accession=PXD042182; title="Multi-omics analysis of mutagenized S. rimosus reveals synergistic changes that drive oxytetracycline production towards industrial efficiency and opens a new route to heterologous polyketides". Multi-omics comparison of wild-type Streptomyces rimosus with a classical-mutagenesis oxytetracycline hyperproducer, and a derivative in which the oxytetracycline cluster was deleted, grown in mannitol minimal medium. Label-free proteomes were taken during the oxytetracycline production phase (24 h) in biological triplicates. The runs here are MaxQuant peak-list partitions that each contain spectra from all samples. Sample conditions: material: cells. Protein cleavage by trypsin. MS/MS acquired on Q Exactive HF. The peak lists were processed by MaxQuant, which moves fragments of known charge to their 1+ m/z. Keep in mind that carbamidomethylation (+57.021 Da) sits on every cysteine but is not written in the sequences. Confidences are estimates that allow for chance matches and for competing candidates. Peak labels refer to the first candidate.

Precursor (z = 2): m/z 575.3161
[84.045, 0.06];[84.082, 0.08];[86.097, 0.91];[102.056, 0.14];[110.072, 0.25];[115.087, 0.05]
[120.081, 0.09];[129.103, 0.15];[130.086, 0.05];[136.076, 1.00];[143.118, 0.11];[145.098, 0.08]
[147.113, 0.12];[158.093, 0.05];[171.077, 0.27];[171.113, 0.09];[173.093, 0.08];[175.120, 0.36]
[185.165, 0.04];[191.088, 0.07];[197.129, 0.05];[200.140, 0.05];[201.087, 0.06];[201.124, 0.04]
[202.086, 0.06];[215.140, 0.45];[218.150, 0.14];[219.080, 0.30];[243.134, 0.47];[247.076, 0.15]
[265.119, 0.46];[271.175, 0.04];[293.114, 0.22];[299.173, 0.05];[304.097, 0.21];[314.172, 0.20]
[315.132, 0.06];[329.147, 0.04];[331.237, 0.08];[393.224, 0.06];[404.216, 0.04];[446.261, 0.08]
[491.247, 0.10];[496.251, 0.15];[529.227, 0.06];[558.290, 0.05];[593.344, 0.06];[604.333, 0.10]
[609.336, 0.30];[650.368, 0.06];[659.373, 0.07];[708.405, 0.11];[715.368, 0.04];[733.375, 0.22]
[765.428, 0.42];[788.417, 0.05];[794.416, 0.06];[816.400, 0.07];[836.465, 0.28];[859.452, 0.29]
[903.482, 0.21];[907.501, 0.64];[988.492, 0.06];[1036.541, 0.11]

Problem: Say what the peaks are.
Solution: 175.120 y1, 496.251 y4, 609.336 y5, 708.405 y6, 765.428 y7, 836.465 y8, 907.501 y9, 1036.541 y10, 243.134 b2, 314.172 b3, 158.093 y1-NH3, 215.140 a2, 173.093 EA-CO internal, 201.087 EA internal, 299.173 AAGV internal, 329.147 EAAG internal, 84.045 immonium E-H2O, 86.097 immonium L/I, 102.056 immonium E, 136.076 immonium Y

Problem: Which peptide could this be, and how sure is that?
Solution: LEAAGVITGYR - very high, 99%

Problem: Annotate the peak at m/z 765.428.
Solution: The peak at m/z 765.428 is assigned to y7, which represents the last 7 residues (GVITGYR), charge 1+.

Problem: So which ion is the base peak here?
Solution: Peak at m/z 136.076, assigned immonium Y: the immonium ion of tyrosine.

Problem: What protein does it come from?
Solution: HTH-type transcriptional regulator LrpC (lrpC1, A0ABY3Z485), residues 41 to 51.